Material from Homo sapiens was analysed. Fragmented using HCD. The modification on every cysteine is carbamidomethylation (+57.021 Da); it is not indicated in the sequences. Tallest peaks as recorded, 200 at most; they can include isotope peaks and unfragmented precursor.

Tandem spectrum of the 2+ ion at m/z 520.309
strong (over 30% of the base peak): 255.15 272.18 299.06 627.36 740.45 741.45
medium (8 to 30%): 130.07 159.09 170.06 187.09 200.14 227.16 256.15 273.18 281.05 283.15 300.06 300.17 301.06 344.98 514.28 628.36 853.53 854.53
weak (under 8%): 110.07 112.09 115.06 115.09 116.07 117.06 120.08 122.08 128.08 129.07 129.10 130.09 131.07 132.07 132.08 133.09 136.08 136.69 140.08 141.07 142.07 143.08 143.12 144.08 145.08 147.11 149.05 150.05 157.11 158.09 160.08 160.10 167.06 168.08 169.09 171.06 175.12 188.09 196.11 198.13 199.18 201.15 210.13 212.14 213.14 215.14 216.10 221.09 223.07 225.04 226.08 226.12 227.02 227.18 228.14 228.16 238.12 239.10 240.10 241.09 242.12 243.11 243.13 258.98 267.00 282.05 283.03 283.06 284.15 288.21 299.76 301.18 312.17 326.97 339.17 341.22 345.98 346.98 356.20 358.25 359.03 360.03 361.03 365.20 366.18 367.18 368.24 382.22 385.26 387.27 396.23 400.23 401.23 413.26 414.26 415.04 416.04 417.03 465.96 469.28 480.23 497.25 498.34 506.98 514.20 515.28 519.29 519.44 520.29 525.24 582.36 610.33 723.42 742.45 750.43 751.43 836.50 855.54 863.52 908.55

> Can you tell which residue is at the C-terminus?
Arginine (R).

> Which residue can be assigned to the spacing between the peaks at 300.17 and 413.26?
The observed gap, 113.09, agrees with the residue mass of leucine or isoleucine (L/I), 113.08.

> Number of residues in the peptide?
It has 8 residues.

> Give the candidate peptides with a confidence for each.
WLLLNQPR
Posterior probability: 99%
Next best: n/a

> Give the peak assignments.
imm. R-NH3 at 112.09, y1-H2O at 157.11, y1-NH3 at 158.09, imm. W at 159.09, imm. W isotope at 160.10, y1 at 175.12, internal-LL-CO at 199.18, internal-LL at 227.18, internal-LN at 228.14, internal-NQ at 243.11, y2-NH3 at 255.15, y2-NH3 isotope at 256.15, y2 at 272.18, y2 isotope at 273.18, b2 at 300.17, b2 isotope at 301.18, internal-LLN at 341.22, internal-LNQ at 356.20, y3-H2O at 382.22, a3 at 385.26, y3 at 400.23, y3 isotope at 401.23, b3 at 413.26, b3 isotope at 414.26, internal-LLNQ at 469.28, y4-NH3 at 497.25, y4 at 514.28, y4 isotope at 515.28, y5-NH3 at 610.33, y5 at 627.36, y5 isotope at 628.36, y6-NH3 at 723.42, y6 at 740.45, y6 isotope at 741.45, y6 2nd isotope at 742.45, b6-H2O at 750.43, b6-H2O isotope at 751.43, y7-NH3 at 836.50, y7 at 853.53, y7 isotope at 854.53, y7 2nd isotope at 855.54

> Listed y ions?
y1, y2, y3, y4, y5, y6 and y7.